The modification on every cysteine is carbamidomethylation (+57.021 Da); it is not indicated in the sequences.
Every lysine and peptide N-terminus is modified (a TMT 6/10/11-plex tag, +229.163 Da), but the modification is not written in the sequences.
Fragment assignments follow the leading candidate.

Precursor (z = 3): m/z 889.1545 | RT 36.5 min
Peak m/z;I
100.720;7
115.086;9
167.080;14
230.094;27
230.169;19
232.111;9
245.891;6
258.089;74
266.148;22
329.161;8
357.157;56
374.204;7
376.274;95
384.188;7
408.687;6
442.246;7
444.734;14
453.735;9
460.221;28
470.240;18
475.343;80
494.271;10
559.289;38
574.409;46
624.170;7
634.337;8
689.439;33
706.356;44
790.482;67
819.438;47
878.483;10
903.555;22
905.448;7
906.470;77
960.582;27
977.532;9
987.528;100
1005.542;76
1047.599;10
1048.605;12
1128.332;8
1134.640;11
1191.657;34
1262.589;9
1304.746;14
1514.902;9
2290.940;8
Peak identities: 376.27 -> y1 | 475.34 -> y2 | 574.41 -> y3 | 689.44 -> y4 | 790.48 -> y5 | 903.56 -> y6 | 960.58 -> y7 | 1134.64 -> y9 | 1191.66 -> y10 | 1304.75 -> y11 | 460.22 -> b2 | 559.29 -> b3 | 706.36 -> b4 | 819.44 -> b5 | 906.47 -> b6 | 1005.54 -> b7 | 987.53 -> b7-H2O | 230.09 -> int(PC-CO) | 258.09 -> int(PC) | 357.16 -> int(VPC) | 470.24 -> int(PCVL) | 230.17 -> tag ion
Candidate peptides:
#1 DDVFLSVPCVLGSSGITDVVK (secure)
Monoisotopic mass: 2664.4450 Da; Mass error: -1.2 ppm; Intensity explained: 82%; Bond coverage: 16 of 20; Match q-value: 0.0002; Protein match: L-lactate dehydrogenase A chain (LDHA, P00340)

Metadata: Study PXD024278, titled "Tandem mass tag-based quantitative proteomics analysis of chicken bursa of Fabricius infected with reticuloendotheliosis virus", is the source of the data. Sample origin: Gallus gallus. The sample: strain: specific-pathogen-free chicken; material: bursa of Fabricius; fraction: 5. Enzymatic digestion was performed using trypsin. Note that the data were acquired on Q Exactive Plus with HCD fragmentation.